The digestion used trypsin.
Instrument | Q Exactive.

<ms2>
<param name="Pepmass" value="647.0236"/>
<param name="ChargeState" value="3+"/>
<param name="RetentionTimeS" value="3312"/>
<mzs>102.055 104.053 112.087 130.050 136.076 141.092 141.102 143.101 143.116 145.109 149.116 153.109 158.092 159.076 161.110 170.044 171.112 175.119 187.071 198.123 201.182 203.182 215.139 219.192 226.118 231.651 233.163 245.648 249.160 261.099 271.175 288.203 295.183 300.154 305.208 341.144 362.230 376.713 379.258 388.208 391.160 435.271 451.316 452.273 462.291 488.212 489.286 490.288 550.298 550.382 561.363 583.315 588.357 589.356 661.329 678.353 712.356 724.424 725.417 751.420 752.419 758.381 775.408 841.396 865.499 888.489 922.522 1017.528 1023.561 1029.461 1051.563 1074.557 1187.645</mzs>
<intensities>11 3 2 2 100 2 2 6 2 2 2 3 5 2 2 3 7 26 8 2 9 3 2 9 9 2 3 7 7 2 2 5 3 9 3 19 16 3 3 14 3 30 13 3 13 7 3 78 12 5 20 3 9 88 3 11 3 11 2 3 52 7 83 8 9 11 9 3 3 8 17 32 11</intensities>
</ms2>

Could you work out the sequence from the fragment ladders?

Taking the precursor at m/z 647.0236 with its charge of 3+, we get a neutral mass of 1938.049 Da.

y fragments, read from the C-terminus, starting with one water and one proton (19.018):
y1 175.119: +156.101 = R
y2 288.203: +113.084 = L/I
y3 435.271: +147.068 = F
y4 550.298: +115.027 = D
y5 678.353: +128.055 = Q
y6 775.408: +97.055 = P
y7 888.489: +113.081 = L/I
y8 1017.528: +129.039 = E
y9 1074.557: +57.029 = G
y10 1187.645: +113.088 = L/I
MH+ exceeds the last y ion by 751.41, corresponding to unidentified residues

Reading from the N-terminal end, the b series starts at a proton (1.007):
b1 362.230: +361.223 = G with the terminal +304.21
b2 490.288: +128.058 = Q
b3 589.356: +99.068 = V
b4 752.419: +163.063 = Y
b5 865.499: +113.080 = L/I
b6 922.522: +57.023 = G
b7 1051.563: +129.041 = E

It matches (itraq8)-GQVYIGELPQDFLR, which is 1938.052 Da by calculation. Telling L from I takes more than these masses.

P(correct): 0.99
Ion assignments:
136.076,immonium Y
589.356,b3
775.408,y6
490.288,b2
752.419,b4
1074.557,y9
435.271,y3
175.119,y1
561.363,a3
341.144,internal-PQD
1051.563,b7
362.230,b1
388.208,y6++
462.291,a2
550.298,y4
102.055,immonium E
888.489,y7
1187.645,y10
724.424,a4
678.353,y5
300.154,internal-IGE
865.499,b5
922.522,b6
226.118,internal-PQ
187.071,internal-GE
171.112,internal-IG
758.381,y6-NH3
488.212,internal-PQDF
158.092,y1-NH3
288.203,y2
661.329,y5-NH3
391.160,internal-QDF
1017.528,y8
198.123,internal-PQ-CO
159.076,internal-GE-CO
112.087,immonium R-NH3
271.175,y2-NH3
143.116,internal-IG-CO